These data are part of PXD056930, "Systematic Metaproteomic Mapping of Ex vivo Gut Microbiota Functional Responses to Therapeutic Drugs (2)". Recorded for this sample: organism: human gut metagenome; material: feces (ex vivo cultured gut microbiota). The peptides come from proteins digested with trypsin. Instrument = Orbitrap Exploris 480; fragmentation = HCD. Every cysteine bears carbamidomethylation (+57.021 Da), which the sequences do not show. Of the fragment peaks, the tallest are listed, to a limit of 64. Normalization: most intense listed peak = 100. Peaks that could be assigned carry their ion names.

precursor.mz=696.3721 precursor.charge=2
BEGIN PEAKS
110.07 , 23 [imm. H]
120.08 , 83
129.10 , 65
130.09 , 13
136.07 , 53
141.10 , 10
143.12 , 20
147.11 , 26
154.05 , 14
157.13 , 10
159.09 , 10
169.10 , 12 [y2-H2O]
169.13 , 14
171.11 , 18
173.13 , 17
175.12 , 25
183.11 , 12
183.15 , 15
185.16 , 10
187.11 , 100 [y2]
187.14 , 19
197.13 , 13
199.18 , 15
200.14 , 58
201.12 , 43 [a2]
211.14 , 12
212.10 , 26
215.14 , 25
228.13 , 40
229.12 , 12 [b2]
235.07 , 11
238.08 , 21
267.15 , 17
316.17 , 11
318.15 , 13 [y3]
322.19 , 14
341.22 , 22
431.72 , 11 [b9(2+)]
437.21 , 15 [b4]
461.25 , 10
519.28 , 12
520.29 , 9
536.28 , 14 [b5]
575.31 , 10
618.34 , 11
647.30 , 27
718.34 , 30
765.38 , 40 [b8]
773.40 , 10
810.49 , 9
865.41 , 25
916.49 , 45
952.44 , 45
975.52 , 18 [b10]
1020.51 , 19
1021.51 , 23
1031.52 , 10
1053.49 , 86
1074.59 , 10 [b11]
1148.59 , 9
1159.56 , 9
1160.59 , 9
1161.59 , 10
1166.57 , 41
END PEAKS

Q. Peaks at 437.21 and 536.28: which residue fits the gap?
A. Between the peaks lies a gap of 99.07, matching valine (V), for which the residue mass is 99.07.

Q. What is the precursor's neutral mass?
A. Neutral mass = 2 × (m/z − 1.00728) = 1390.730 Da.

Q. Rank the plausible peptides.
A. DLHAVTGAPLVMPA (confidence 99%)